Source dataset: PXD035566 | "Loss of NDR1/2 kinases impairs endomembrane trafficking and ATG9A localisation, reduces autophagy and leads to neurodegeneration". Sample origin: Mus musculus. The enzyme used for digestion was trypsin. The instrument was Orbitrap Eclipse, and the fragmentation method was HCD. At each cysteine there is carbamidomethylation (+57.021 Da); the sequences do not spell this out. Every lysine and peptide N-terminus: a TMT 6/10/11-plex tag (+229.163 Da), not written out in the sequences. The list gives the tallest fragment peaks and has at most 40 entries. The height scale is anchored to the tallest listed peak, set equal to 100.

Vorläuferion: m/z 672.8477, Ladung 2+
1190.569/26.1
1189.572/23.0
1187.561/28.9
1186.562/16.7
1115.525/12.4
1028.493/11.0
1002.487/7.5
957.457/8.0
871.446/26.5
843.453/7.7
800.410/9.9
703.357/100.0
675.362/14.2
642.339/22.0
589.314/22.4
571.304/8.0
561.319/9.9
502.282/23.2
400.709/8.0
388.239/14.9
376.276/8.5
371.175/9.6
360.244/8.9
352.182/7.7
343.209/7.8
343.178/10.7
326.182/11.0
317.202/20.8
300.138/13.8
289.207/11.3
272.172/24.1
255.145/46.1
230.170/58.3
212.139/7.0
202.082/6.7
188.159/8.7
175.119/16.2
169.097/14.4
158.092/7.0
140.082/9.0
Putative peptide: SANSNPAMAPR
Posterior probability: 0.99
Chemical formula: C52[13C]4H94N17[15N]O18S
Mass error: -0.8 ppm
Matched intensity: 76%
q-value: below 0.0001
Protein's organism: Mus musculus
Neutral mass: 1343.681 Da
Marked peaks: y1-NH3 = 158.092; int. PA = 169.097; y1 = 175.119; int. NS = 202.082; intact tag = 230.170; y2-NH3 = 255.145; y2 = 272.172; a1 = 289.207; int. PAM = 300.138; b1 = 317.202; y3-NH3 = 326.182; y3 = 343.209; a2 = 360.244; int. PAMA = 371.175; b2 = 388.239; b3 = 502.282; a4 = 561.319; b4-H2O = 571.304; b4 = 589.314; y6 = 642.339; a5 = 675.362; b5 = 703.357; b6 = 800.410; a7 = 843.453; b7 = 871.446; y9 = 957.457; b8 = 1002.487; y10 = 1028.493